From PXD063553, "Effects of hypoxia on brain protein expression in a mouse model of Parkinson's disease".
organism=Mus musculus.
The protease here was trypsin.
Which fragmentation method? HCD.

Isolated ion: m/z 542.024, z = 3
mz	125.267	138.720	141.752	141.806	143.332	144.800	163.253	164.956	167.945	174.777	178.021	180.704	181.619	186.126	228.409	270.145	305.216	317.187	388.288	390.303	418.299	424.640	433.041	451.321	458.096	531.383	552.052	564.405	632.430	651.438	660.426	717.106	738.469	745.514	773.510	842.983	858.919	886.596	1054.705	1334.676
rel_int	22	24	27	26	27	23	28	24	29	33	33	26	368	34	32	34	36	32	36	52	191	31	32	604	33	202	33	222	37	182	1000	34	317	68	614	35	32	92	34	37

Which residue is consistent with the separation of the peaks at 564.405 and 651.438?
It works out to 87.033, which fits serine (S) (residue mass 87.032).

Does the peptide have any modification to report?
Yes, the peptide carries a TMTpro tag on the N-terminus and a TMTpro tag on K9.

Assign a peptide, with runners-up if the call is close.
[TMTpro]-ILEIISSLK[TMTpro] (confident)

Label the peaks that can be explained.
whole tag = 305.22; a1+ = 390.30; b1+ = 418.30; y1+ = 451.32; b2+ = 531.38; y2+ = 564.41; a3+ = 632.43; y3+ = 651.44; b3+ = 660.43; y4+ = 738.47; a4+ = 745.51; b4+ = 773.51; b5+ = 886.60

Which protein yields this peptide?
Beta-hexosaminidase subunit beta (Hexb, P20060), residues 370 to 378.

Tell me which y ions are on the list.
y1, y2, y3 and y4.

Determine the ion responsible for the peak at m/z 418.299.
m/z 418.299 is identified as b1+, representing the first residue (I), charge 1+.

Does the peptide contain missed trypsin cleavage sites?
Missed cleavages: none.